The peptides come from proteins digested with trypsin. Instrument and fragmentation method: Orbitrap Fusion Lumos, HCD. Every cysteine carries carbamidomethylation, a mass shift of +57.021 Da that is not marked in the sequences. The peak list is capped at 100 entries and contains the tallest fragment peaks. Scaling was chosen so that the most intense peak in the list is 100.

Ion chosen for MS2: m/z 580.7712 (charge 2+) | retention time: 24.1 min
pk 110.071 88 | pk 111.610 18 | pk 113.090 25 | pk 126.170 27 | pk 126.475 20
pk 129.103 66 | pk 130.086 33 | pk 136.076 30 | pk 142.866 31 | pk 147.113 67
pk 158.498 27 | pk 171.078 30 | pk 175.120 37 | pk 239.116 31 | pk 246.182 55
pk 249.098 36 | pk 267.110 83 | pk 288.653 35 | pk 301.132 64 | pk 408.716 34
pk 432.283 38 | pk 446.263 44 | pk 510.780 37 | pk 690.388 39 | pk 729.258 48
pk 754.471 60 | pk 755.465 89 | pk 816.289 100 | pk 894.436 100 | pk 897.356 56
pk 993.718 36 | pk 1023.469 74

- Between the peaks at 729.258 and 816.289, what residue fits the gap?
  The match is serine (S): gap 87.031, residue mass 87.032.

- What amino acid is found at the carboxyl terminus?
  Lysine, i.e. K.

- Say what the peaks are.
  147.113 -> y1, 246.182 -> y2, 432.283 -> y4, 894.436 -> y8, 1023.469 -> y9, 267.110 -> b2, 729.258 -> b6, 816.289 -> b7, 129.103 -> y1-H2O, 130.086 -> y1-NH3, 249.098 -> b2-H2O, 897.356 -> b8-H2O, 239.116 -> a2, 110.071 -> immonium H

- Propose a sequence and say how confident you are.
  1) HESQ(deam)MDSVVK | 95%

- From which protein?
  Receptor expression-enhancing protein 5 (REEP5, Q00765), residues 148 to 157.

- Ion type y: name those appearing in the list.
  y1, y2, y4, y8 and y9.